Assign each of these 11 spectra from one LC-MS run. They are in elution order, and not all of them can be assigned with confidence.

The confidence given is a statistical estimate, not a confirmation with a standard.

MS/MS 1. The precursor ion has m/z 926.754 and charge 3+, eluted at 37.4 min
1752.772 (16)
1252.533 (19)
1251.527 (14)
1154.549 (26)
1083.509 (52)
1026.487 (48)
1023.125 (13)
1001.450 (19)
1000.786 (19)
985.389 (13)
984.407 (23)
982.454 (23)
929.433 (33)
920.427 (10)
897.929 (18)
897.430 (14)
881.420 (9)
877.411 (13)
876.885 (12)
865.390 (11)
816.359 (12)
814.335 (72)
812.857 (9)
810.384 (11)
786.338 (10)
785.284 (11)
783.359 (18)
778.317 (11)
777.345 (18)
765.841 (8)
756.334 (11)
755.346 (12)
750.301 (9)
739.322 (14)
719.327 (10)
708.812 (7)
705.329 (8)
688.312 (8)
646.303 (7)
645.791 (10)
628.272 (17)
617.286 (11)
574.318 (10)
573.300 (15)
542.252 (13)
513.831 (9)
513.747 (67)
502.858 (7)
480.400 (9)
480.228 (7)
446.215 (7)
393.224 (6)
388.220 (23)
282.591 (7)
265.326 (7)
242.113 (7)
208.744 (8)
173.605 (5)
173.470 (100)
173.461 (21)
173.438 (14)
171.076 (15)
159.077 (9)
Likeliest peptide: unidentified
Observed mass: 2777.240 Da

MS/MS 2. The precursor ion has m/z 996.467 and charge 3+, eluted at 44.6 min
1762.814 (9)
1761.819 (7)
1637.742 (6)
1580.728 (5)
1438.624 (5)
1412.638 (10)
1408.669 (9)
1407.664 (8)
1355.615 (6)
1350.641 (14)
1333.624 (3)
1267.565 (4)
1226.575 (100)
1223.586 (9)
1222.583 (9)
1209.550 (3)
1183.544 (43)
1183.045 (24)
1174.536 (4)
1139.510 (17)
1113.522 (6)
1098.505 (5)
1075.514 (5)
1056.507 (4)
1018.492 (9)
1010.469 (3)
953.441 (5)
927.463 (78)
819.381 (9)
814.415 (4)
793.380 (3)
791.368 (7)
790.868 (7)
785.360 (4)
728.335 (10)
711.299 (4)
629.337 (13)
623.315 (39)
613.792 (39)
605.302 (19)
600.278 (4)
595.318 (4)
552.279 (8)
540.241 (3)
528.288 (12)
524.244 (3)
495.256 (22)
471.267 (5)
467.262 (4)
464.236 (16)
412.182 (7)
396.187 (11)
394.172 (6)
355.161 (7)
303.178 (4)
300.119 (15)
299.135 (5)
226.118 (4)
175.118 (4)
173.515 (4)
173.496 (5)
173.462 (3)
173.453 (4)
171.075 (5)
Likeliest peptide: GPP[Oxidation]GAVGAP[Oxidation]GPQGFQGPAGEP[Oxidation]GEP[Oxidation]GQTGPAGAR - 0.55; else GP[Oxidation]PGAVGAP[Oxidation]GPQGFQGPAGEP[Oxidation]GEP[Oxidation]GQTGPAGAR - 0.20
The doubt is over which residue is modified.
Observed mass: 2986.379 Da
Peak annotations for the leading candidate: 1226.58 is y13 | 927.46 is y10 | 1183.54 is y25^2+ iso1 | 613.79 is y13^2+ | 623.32 is b8 | 1183.05 is y25^2+ | 495.26 is b6 | 605.30 is b8-18 | 464.24 is y10^2+ | 300.12 is int(GEP[Oxidation]) | 1350.64 is b15 | 629.34 is y7 | 528.29 is y6 | 396.19 is b5 | 1412.64 is y15 | 819.38 is y18^2+ | 1408.67 is b16 iso1 | 1018.49 is b12 | 1762.81 is b20 iso1 | 1223.59 is b14 iso1 | 1222.58 is b14 | 552.28 is b7 | 1407.66 is b16 | 1761.82 is b20 | 791.37 is y17^2+ iso1 | 790.87 is y17^2+ | 355.16 is int(PAGE) | 1113.52 is y12 | 1355.62 is y14 | 1637.74 is y18 | 171.08 is int(P[Oxidation]G) | 1075.51 is b13 | 1580.73 is y17 | 471.27 is y5 | 299.14 is int(P[Oxidation]GQ) | 600.28 is int(P[Oxidation]GPQGF) | 1174.54 is y25-17^2+ | 595.32 is a8 | 226.12 is int(PQ) | 814.42 is y9 | 303.18 is y3 | 175.12 is y1 | 467.26 is a6 | 1056.51 is y11 | 793.38 is b10 | 1209.55 is y13-17 | 1333.62 is b15-17

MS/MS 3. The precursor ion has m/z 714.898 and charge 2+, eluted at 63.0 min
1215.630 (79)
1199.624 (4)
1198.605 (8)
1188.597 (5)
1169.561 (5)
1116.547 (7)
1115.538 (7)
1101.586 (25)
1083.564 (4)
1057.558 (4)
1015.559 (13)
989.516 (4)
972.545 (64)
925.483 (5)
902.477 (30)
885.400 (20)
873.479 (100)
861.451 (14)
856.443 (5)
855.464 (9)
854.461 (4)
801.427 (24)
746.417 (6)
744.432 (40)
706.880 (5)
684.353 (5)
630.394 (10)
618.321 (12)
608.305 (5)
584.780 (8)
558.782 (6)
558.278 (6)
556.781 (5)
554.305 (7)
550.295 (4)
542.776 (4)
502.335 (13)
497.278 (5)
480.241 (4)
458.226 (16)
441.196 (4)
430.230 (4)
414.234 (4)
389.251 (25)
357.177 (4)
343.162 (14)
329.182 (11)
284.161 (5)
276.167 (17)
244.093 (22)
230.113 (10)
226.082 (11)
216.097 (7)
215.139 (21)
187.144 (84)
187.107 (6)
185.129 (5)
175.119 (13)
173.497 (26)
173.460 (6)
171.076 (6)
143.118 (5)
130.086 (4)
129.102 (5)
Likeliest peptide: LATQLTGP[Oxidation]VM[Oxidation]PIR - 0.15; else LATQLTGPVM[Oxidation]P[Oxidation]IR - 0.15
The doubt is over which residue is modified.
Observed mass: 1427.781 Da
Peak annotations for the leading candidate: 902.48 is y8 | 801.43 is y7 | 175.12 is y1 | 1015.56 is y9 | 185.13 is b2 | 414.23 is b4

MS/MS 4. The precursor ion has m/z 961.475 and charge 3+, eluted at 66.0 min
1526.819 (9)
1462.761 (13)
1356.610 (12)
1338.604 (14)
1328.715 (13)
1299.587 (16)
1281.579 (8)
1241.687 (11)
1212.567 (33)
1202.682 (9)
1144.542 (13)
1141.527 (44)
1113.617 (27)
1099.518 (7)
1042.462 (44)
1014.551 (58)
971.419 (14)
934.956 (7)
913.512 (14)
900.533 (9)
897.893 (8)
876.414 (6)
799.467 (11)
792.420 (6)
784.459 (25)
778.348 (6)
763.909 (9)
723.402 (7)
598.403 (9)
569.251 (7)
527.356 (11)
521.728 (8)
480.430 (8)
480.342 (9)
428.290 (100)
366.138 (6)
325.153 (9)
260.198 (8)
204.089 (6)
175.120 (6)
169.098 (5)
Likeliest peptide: IM[Dioxidation]EIHEDAAVASGPTSQVTEGEAVPALK - 0.80
Observed mass: 2881.403 Da
Peak annotations: 428.29 is y4 | 1014.55 is y10 | 1141.53 is b10 | 1042.46 is b9 | 1212.57 is b11 | 1113.62 is y11 | 784.46 is y8 | 1299.59 is b12 | 1338.60 is b13-18 | 913.51 is y9 | 971.42 is b8 | 1328.72 is y13 | 1356.61 is b13 | 527.36 is y5 | 1241.69 is y12 | 598.40 is y6 | 1526.82 is y15 | 763.91 is y15^2+ | 521.73 is b9^2+ | 1281.58 is b12-18 | 260.20 is y2 | 934.96 is b18^2+ | 876.41 is b17-18^2+ | 792.42 is y16^2+ | 169.10 is int(PA)

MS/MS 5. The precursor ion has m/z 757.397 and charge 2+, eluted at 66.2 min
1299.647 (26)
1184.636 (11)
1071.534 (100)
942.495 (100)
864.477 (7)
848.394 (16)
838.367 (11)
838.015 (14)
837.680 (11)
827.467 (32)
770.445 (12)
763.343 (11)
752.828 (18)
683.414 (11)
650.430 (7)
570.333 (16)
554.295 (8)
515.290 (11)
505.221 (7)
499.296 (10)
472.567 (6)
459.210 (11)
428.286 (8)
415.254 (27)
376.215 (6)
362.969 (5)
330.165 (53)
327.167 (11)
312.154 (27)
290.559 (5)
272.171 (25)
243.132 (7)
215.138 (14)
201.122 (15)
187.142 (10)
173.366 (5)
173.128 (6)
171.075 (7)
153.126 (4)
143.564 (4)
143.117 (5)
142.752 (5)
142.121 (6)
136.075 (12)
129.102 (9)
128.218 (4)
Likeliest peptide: ITDIEN[Deamidated]GSLANIPR - 0.99
PTMs: deamidation on N6
Molecular formula: C64H108N18O24
Bond coverage: 10 of 13
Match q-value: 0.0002
From protein: Asporin (ASPN, A0A8D1VZA0)
Protein's organism: Sus scrofa
Observed mass: 1512.779 Da
Residues the ladder does not order: I1-T2, N11-I12, P13-R14
Peak annotations: 1071.53 is y10 | 942.50 is y9 | 330.17 is b3 | 827.47 is y8 | 312.15 is b3-18 | 1299.65 is y12 | 272.17 is y2 | 570.33 is y5 | 201.12 is int(SL) | 215.14 is b2 | 770.45 is y7 | 683.41 is y6 | 459.21 is int(TDIE) | 499.30 is y4 | 187.14 is a2 | 243.13 is int(IE) | 173.13 is int(SL-28)

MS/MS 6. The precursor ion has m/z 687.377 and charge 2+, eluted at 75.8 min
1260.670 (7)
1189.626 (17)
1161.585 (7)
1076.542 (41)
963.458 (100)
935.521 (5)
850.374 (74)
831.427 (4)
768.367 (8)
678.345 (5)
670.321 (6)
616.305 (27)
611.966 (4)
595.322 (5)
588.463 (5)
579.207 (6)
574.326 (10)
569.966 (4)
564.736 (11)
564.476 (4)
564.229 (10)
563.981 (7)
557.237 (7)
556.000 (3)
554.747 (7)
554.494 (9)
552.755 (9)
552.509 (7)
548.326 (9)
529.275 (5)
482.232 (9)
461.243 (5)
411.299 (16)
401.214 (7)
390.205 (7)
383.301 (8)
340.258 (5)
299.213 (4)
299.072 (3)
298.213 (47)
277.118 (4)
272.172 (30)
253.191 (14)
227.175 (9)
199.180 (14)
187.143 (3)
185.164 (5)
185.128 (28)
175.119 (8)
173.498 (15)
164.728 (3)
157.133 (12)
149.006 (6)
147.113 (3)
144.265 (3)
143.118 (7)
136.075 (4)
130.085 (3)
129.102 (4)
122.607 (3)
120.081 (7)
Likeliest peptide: IALLLM[Dioxidation]ASQEPR - 0.90
PTMs: dioxidation on M6
Molecular formula: C59H104N16O19S
Bond coverage: 10 of 11
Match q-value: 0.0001
Observed mass: 1372.739 Da
Residues the ladder does not order: M6-A7
Peak annotations: 963.46 is y8 | 850.37 is y7 | 298.21 is b3 | 1076.54 is y9 | 272.17 is y2 | 185.13 is b2 | 616.31 is y5 | 1189.63 is y10 | 411.30 is b4 | 199.18 is int(LL-28) | 157.13 is a2 | 482.23 is y8^2+ | 227.18 is int(LL) | 383.30 is a4 | 175.12 is y1 | 390.21 is int(LLM[Dioxidation]) | 1260.67 is y11 | 401.21 is y3 | 670.32 is y6-17 | 529.28 is y4 | 340.26 is int(LLL) | 461.24 is int(LLM[Dioxidation]A) | 595.32 is y10^2+

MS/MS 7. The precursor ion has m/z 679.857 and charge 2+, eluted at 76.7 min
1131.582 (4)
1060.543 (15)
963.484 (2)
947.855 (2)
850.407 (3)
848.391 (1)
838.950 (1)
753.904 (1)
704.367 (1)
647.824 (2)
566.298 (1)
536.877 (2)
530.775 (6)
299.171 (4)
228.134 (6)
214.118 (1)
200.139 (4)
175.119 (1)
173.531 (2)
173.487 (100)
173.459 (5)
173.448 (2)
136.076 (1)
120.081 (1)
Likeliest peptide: NLAPIW[Dioxidation]EQLSR - 0.85
PTMs: dioxidation on W6
Molecular formula: C60H95N17O19
Bond coverage: 5 of 10
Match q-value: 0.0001
Observed mass: 1357.699 Da
Residues the ladder does not order: N1-L2, W6-S10
Peak annotations: 1060.54 is y8 | 530.78 is y8^2+ | 228.13 is b2 | 1131.58 is y9 | 200.14 is a2 | 299.17 is b3 | 850.41 is y6 | 963.48 is y7 | 566.30 is y9^2+ | 175.12 is y1

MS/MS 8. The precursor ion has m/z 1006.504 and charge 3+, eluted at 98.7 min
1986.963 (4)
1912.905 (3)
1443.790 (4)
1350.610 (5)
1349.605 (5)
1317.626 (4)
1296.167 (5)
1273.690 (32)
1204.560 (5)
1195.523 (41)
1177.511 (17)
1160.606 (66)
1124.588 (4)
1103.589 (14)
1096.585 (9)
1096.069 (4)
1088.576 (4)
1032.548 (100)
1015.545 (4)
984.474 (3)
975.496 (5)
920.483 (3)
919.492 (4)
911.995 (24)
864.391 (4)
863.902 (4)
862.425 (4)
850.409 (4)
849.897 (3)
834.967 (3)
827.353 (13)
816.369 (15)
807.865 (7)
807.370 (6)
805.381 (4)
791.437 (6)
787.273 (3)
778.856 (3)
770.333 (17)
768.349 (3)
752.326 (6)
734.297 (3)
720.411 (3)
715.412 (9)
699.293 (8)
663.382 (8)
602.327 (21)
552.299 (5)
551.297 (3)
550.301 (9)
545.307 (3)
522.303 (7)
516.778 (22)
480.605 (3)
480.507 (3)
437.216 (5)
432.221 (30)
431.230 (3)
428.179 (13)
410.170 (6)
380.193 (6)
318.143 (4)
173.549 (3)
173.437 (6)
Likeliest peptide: GPSGEP[Oxidation]GTAGPP[Oxidation]GTPGPQGILGAP[Oxidation]GFLGLP[Oxidation]GSR - 0.70
Observed mass: 3016.490 Da
Peak annotations: 1032.55 is y10 | 1160.61 is y12 | 1195.52 is b14 | 1273.69 is y13 | 432.22 is y4 | 912.00 is y19^2+ | 516.78 is y10^2+ | 602.33 is y6 | 770.33 is b9 | 1177.51 is b14-18 | 1103.59 is y11 | 428.18 is b5 | 827.35 is b10 | 715.41 is y7 | 550.30 is int(PGPQGI) | 699.29 is b8 | 410.17 is b5-18 | 752.33 is b9-18 | 380.19 is int(PGPQ) | 552.30 is y11^2+ | 1350.61 is b16 iso1 | 1349.61 is b16 | 437.22 is int(PGPQG) | 1443.79 is y15 | 1096.07 is y23^2+ | 919.49 is y9 | 1124.59 is y24^2+ | 318.14 is int(P[Oxidation]GF) | 431.23 is int(P[Oxidation]GFL) | 545.31 is y5 | 834.97 is y17^2+

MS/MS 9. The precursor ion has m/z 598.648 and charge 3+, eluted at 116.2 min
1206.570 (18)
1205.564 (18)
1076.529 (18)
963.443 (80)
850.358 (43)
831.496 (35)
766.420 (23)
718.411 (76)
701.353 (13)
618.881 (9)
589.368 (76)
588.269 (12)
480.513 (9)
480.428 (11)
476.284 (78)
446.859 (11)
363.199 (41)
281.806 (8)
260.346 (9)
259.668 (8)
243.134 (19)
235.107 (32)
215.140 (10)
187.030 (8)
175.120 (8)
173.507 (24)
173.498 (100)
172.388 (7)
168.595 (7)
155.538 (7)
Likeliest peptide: no peptide assigned
Observed mass: 1792.922 Da

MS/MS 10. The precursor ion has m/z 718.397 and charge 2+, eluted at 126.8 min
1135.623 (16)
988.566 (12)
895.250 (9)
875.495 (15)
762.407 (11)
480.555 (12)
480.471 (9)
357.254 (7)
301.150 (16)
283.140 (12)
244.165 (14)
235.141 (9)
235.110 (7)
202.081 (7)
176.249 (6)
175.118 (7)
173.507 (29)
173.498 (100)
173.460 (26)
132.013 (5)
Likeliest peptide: NSVFLIEM[Dioxidation]LLPK - 0.85
PTMs: dioxidation on M8
Molecular formula: C66H110N14O19S
Bond coverage: 7 of 11
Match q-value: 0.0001
Observed mass: 1434.779 Da
Residues the ladder does not order: N1-S2, E7-L9, P11-K12
Peak annotations: 1135.62 is y9 | 301.15 is b3 | 875.50 is y7 | 244.17 is y2 | 283.14 is b3-18 | 988.57 is y8 | 762.41 is y6 | 357.25 is y3 | 202.08 is b2

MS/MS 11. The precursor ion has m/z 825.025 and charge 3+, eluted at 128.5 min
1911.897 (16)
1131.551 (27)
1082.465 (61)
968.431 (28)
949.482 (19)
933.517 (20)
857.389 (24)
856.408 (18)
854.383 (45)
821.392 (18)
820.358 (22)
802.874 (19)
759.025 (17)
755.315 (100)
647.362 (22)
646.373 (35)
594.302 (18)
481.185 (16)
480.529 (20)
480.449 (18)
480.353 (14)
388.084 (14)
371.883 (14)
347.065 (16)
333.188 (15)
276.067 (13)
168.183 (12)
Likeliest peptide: FSTM[Oxidation]P[Oxidation]FLFC[Carboxymethyl]NINNVC[Carboxymethyl]NFASR - 0.35
Observed mass: 2472.053 Da
Peak annotations: 755.32 is y6 | 1082.47 is y9 | 854.38 is y7 | 968.43 is y8 | 594.30 is y5 | 333.19 is y3 | 276.07 is int(C[Carboxymethyl]N)

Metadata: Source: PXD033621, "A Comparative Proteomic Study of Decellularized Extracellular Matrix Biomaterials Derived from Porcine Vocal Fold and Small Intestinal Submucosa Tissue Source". Organism: Sus scrofa. Digestion enzyme: trypsin. MS/MS acquired on Orbitrap Fusion.